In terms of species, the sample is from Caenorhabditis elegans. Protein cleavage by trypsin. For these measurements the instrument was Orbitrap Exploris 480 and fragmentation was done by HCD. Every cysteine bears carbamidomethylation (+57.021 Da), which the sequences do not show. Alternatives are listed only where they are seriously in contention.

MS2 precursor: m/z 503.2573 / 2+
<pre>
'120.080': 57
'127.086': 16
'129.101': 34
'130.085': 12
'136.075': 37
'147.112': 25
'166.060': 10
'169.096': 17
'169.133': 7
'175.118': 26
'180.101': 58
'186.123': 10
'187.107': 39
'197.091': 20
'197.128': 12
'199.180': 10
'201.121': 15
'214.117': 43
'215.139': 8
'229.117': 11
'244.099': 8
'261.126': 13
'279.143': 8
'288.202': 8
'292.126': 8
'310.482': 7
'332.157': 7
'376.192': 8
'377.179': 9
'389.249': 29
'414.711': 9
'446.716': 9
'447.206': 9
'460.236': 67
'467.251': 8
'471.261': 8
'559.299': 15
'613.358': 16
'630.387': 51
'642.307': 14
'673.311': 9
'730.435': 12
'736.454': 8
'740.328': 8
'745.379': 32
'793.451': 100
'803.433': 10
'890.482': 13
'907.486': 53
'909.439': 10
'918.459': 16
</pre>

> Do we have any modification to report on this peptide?
Yes, namely oxidation on M2.

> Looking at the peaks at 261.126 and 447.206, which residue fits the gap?
gap=186.080; residue=tryptophan (W); residue mass=186.079

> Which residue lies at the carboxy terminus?
Lysine, i.e. K.

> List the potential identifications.
LM(+15.99)WVPSEK, probability 99%

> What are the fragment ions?
y1 = 147.112 | y4 = 460.236 | y5 = 559.299 | y6 = 745.379 | y7^2+ = 446.716 | b2 = 261.126 | b3 = 447.206 | y1-18 = 129.101 | y1-17 = 130.085 | b2-64 = 197.128

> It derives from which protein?
Non-muscle myosin heavy chain II (nmy-2, Q22869), residues 34 to 41.

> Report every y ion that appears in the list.
y1, y4, y5, y6 and y7.